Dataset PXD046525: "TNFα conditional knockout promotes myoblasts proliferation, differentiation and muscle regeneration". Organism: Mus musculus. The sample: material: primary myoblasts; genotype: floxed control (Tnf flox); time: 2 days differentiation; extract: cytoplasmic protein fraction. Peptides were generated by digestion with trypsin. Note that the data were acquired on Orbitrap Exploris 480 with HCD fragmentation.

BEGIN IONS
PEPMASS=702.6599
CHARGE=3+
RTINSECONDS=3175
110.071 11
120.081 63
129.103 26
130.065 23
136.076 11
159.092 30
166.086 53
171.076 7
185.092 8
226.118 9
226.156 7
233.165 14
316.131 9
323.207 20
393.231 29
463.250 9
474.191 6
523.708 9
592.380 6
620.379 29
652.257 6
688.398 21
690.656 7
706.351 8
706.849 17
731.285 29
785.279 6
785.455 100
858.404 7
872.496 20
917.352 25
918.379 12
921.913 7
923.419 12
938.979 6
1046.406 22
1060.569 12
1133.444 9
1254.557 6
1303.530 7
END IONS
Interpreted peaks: 166.086 y1 +F, 463.250 y4 +PTV, 688.398 y6 +PK, 785.455 y7 +P, 393.231 y7(2+), 872.496 y8 +S, 1060.569 y10 +ST, 731.285 b6, 1046.406 b8 +WE, 523.708 b8(2+), 1133.444 b9 +S, 923.419 y16-NH3(2+), 226.118 b2-H2O, 171.076 b3-H2O(2+), 652.257 b11-H2O(2+), 185.092 int SP, 226.156 int PK, 316.131 int EW, 323.207 int PPK, 620.379 int PPKPTV, 120.081 immonium F, 159.092 immonium W
Rank 1: DKDDQEWESTSPPKPTVF, probability 99%
Molecular formula: C93H136N22O34
Theoretical neutral mass: 2104.9589 Da
Mass error: -0.5 ppm
Explained intensity: 71%
Backbone bonds with an ion: 8 of 17
Protein: Death-associated protein 1 (Dap, Q91XC8)
Residues: 41-58
Organism: Mus musculus
Peptide ends: one end was not made by the enzyme
Residues whose order the peaks leave open: D1-E6, W7-E8, P13-K14, P15-V17